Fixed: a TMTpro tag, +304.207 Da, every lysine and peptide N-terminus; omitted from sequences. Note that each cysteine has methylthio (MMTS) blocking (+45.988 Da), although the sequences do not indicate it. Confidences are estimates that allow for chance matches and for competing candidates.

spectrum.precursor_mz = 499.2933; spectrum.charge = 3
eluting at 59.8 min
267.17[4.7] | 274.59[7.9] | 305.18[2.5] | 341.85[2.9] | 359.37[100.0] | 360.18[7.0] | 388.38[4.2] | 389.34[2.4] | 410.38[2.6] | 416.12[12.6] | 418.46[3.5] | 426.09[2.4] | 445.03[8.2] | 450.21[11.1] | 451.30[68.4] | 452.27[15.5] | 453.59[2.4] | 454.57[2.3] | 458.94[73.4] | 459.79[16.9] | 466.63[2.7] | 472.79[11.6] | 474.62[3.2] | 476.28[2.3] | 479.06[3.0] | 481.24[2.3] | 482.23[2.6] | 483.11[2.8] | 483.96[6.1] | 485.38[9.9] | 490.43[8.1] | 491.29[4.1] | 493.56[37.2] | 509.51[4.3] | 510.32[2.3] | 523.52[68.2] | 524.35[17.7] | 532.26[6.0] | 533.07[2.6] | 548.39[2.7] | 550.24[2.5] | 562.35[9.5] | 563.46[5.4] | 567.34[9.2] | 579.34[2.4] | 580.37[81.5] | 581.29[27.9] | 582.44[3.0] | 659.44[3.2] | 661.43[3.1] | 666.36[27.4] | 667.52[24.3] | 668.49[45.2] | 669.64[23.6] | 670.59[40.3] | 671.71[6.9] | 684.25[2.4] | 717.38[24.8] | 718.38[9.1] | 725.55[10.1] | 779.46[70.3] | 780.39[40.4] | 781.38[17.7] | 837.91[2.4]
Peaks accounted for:
451.30 → y1 +K
580.37 → y2 +E
717.38 → y3 +H
359.37 → y3(2+)
416.12 → y4(2+) +L
567.34 → b2 +LC
666.36 → b3 +V
779.46 → b4 +L
458.94 → b5(2+) +H
523.52 → b6(2+) +E
562.35 → y2-H2O
493.56 → precursor-H2O(3+)
452.27 → y1 13C
581.29 → y2 13C
718.38 → y3 13C
780.39 → b4 13C
Top candidate: LCVLHEK
Estimated confidence: very high
Chemical formula: C54[13C]14H116N12[15N]4O16S2 | Calculated mass: 1494.8548 Da | Mass error: +2.2 ppm | Precursor neutral mass: 1494.858 Da

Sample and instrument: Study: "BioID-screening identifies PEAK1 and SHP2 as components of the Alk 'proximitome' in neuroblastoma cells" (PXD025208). Species of origin: Homo sapiens. Sample details: strain: neuroblastoma cell line expressing inducible ALK-BirA*; material: cells; extract: streptavidin pull-down of biotinylated proteins. Digested with trypsin. The mass spectrometer used was Orbitrap Fusion Lumos, with CID as the fragmentation method. Fragments were measured at unit resolution, so match them within 0.5 m/z.